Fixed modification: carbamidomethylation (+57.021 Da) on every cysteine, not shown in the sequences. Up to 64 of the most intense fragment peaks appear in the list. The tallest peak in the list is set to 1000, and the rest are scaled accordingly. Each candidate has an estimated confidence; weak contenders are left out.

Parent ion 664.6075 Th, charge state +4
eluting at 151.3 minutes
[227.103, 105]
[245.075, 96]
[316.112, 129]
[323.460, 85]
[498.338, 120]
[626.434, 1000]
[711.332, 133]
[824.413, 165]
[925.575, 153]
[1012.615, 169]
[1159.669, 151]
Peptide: ALANDPEILLMDEAFSALDPLIRK 90%
Formula: C119H195N29O37S; Calculated mass: 2654.3989 Da; Precursor error: +0.7 ppm; Intensity explained: 91%; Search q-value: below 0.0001; Source protein: Quaternary amine transport ATP-binding protein (IGS65_002935, A0AAX1K3U8); Precursor neutral mass: 2654.401 Da; Order taken from the database: A1-E7, L9-A14, A17-D19, P20-K24
Labelled peaks:
[227.103, 105] internal-PE
[245.075, 96] internal-DE
[316.112, 129] internal-DEA
[323.460, 85] ?
[498.338, 120] ?
[626.434, 1000] y5
[711.332, 133] b7
[824.413, 165] b8
[925.575, 153] y8
[1012.615, 169] y9
[1159.669, 151] y10

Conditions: Species of origin: Streptococcus mutans serotype C. Proteins were cut into peptides with trypsin. Measurements were performed with Q Exactive HF as the instrument.